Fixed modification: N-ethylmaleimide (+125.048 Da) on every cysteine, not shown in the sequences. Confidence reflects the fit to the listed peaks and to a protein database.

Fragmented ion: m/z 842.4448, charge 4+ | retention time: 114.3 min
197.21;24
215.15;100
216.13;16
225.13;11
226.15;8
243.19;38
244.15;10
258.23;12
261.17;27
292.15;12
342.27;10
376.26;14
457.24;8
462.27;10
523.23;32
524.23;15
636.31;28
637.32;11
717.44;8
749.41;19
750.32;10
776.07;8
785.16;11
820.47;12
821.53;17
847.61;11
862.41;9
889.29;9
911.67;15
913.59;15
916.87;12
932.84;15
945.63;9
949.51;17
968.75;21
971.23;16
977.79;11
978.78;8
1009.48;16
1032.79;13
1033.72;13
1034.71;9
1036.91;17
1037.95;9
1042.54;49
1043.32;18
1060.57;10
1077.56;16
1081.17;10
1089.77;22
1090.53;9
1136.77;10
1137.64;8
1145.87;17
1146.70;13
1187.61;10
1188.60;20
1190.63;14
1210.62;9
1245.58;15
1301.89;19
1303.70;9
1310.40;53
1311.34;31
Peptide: (+42.01)-SIVDYKPNLDLLEQQHQLIQEALIFDNK (leaning, 80%) / other (doubtful, 20%)
Peak annotations:
ion	m/z
a2	215.15
b2-H2O	225.13
b2 or y2-H2O	243.19
y2	261.17
b3	342.27
y3	376.26
b4	457.24
y4	523.23
y4 iso1	524.23
y5	636.31
y5 iso1	637.32
y6	749.41
y6 iso1	750.32
y13^2	785.16
y7	820.47
y8	949.51
b16^2 or y16-H2O^2	968.75
y16^2	977.79
y25^3	1009.48
b17^2	1032.79
y26^3	1042.54
y9-NH3	1060.57
y9	1077.56
b19-H2O^2	1136.77
b19^2	1145.87
b10	1187.61
y10	1190.63
y11	1303.70
y22^2	1310.40

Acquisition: The study's record names Homo sapiens and Mus musculus. Recorded for this sample: extract: in-gel tryptic digest. Digest: trypsin. Tandem mass spectra were obtained on Orbitrap Fusion Lumos by means of HCD fragmentation. Fragments were measured at unit resolution, so match them within 0.5 m/z.